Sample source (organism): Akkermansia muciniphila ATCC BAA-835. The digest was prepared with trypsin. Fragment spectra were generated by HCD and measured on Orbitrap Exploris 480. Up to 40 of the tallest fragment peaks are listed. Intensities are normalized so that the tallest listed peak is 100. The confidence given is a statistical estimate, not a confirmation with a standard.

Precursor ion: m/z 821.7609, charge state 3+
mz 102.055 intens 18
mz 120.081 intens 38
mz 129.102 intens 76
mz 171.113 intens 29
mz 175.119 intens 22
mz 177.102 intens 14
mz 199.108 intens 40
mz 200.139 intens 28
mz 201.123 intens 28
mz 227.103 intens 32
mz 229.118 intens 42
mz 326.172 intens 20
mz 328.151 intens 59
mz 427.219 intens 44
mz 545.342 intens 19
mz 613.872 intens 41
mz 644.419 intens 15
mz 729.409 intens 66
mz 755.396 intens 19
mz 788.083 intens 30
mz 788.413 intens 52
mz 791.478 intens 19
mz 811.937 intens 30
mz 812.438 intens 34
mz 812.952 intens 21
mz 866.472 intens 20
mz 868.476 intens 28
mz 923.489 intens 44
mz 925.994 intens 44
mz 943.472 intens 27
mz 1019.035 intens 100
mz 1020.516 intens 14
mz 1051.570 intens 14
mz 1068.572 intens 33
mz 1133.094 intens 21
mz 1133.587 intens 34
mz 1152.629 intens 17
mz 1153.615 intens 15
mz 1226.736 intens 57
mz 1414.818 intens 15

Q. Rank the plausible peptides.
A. TPEVWDILEEVTKGHPVMLNR (confidence 0.99)

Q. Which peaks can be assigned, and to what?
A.
m/z 102.055: immonium E
m/z 171.113: a2
m/z 175.119: y1
m/z 199.108: b2
m/z 201.123: int VT
m/z 227.103: int PE
m/z 229.118: int EV
m/z 326.172: int PEV
m/z 328.151: b3
m/z 427.219: b4
m/z 729.409: y6
m/z 755.396: y13(2+)
m/z 788.083: y20(3+)
m/z 788.413: y20(3+) 13C
m/z 811.937: y14(2+)
m/z 812.438: y14(2+) 13C
m/z 866.472: y7
m/z 868.476: y15(2+)
m/z 923.489: y8
m/z 925.994: y16(2+)
m/z 1019.035: y17(2+)
m/z 1068.572: y18(2+)
m/z 1133.094: y19(2+)
m/z 1133.587: y19(2+) 13C
m/z 1152.629: y10